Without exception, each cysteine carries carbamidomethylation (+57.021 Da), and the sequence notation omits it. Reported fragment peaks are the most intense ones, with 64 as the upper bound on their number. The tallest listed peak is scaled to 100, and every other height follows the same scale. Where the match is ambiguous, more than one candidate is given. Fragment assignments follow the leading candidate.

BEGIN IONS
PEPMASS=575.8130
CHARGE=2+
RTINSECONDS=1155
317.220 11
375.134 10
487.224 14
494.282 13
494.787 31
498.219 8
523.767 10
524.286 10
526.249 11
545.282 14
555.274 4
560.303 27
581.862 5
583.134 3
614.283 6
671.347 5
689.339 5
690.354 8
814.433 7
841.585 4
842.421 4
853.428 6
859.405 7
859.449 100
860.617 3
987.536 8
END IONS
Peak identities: 317.220: y3 +GLK, 560.303: y5 +NE, 689.339: y6 +E, 859.449: y8 +GL, 987.536: y9 +K, 494.282: y9^2+, 671.347: y6-H2O, 842.421: y8-NH3
Peptide: YKGLENEGLK (0.90)
Backbone bonds with an ion: 5 of 9; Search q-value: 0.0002; Observed mass: 1149.611 Da; Residues the ladder does not order: G3-L4, N6-E7, G8-K10

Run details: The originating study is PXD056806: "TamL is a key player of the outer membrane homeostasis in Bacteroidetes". In terms of species, the sample is from Flavobacterium johnsoniae. Sample conditions: medium: CYE medium. Digested with trypsin. Instrument of acquisition: timsTOF Pro.